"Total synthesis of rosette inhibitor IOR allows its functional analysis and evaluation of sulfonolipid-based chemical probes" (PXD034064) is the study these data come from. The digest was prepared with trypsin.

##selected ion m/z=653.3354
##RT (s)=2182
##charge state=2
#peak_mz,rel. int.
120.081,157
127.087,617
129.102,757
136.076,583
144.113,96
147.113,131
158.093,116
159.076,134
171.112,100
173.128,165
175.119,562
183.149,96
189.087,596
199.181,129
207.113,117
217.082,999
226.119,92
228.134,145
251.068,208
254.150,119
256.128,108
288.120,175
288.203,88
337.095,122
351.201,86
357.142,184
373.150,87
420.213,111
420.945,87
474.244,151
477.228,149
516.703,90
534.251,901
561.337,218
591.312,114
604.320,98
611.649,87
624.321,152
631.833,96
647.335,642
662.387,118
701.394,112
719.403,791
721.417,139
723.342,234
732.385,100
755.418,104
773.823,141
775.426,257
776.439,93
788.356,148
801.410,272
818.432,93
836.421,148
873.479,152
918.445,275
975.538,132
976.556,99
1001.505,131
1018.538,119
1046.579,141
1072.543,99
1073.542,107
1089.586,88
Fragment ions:
147.113: y1 +K
420.213: y4 +GSE
477.228: y5 +G
534.251: y6 +G
647.335: y7 +I
818.432: y8 +K[Carbamyl]
1018.538: y10 +SL
1089.586: y11 +A
217.082: b2 +SE
288.120: b3 +A
129.102: y1-18
801.410: y8-17
357.142: b4-18
189.087: a2
228.134: internal IGG
Candidates:
- SEASLK[Carbamyl]IGGGSEK [90%]
Modified residues: carbamylation on K6 | Calculated mass: 1304.6572 Da | Error: -0.7 ppm | Matched intensity: 39% | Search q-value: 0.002 | From protein: SusC/RagA family TonB-linked outer membrane protein (GCM10007049_36030, A0A918QAR9) | Position in protein: 341-353 | Order taken from the database: S1-E2, S4-L5, G10-E12